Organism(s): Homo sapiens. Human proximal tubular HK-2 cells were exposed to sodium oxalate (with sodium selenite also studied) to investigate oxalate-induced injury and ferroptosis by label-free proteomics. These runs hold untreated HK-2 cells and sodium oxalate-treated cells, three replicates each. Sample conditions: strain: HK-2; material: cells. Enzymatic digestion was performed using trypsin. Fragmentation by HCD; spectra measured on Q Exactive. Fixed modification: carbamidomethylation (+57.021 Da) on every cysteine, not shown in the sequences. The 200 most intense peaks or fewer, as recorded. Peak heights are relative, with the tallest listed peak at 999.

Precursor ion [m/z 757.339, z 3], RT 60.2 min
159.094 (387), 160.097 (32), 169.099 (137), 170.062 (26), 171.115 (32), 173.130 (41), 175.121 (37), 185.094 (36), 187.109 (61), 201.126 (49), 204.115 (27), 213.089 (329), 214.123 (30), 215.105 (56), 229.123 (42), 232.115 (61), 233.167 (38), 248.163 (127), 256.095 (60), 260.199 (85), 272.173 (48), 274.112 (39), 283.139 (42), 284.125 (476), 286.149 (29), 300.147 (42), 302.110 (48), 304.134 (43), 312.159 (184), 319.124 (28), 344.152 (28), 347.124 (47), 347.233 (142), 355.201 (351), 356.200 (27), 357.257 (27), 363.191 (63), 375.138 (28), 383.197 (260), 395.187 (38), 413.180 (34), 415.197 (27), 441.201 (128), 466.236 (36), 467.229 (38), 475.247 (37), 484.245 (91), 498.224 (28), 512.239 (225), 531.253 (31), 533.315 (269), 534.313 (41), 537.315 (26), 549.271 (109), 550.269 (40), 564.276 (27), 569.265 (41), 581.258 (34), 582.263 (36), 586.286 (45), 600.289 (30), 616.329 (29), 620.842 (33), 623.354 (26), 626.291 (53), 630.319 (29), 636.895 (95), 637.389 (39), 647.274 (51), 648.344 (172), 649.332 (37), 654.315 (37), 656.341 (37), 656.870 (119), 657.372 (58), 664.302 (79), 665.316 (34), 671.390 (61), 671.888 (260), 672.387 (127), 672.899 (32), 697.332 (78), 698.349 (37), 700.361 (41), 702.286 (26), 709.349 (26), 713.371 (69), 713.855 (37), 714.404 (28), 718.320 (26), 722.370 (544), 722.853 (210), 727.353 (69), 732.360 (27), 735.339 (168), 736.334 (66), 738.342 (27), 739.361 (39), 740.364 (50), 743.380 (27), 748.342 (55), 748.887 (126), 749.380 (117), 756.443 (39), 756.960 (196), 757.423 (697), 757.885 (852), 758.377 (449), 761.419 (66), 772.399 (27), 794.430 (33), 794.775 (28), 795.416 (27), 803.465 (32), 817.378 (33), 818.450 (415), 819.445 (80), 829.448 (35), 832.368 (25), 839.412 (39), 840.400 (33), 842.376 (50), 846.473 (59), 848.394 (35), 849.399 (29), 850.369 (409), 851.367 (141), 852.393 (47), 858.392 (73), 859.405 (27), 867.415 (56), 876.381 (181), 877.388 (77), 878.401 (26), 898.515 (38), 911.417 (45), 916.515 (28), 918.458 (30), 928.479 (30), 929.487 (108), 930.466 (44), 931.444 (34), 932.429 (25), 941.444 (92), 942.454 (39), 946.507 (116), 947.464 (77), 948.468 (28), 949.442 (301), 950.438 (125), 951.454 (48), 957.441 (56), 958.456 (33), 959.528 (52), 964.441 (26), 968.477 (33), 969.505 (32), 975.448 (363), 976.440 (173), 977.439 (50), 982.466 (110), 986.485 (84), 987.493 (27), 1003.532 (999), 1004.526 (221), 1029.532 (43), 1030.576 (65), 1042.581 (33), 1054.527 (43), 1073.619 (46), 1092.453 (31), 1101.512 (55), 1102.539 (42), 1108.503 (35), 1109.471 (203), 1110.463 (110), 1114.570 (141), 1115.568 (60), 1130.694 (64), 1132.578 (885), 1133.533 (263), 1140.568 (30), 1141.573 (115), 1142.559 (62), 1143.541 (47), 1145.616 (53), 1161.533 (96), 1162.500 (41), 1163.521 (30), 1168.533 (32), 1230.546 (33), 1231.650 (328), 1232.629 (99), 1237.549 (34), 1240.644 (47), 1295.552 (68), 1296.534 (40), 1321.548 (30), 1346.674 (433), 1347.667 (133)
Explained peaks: y(7)+ (850.369), immonium W (159.094), b(10)+ (975.448), y(8)+ (949.442), a(11)+ (1133.533), y(9)+ (1109.471), b(9)+ (876.381), y(6)+ (735.339), y(7)+ isotope (851.367), y(2)+ (248.163), y(8)+ isotope (950.438), y(4)+ (549.271), b(11)+ (1161.533), y(5)+ (664.302), b(9)+ isotope (877.388), y(10)+ (1295.552), y(3)+ (363.191), b(10)-H2O+ (957.441), y(5)-NH3+ (647.274), b(3)-H2O+ (304.134), y(4)+ isotope (550.269), immonium W isotope (160.097), y(9)-NH3+ (1092.453), b(12)+ (1321.548), y(6)-NH3+ (718.320), y(7)-H2O+ (832.368)
Shortlist:
1) GTYMGHTGAVWCVDADWDTK 0.99
PTMs: only the fixed ones | Formula: C99H140N26O32S2 | Calculated monoisotopic mass: 2268.9568 Da | Explained intensity: 17% | Bonds covered: 10 of 19 | Measured neutral mass: 2268.995 Da | Peptide ends: one end was not made by the enzyme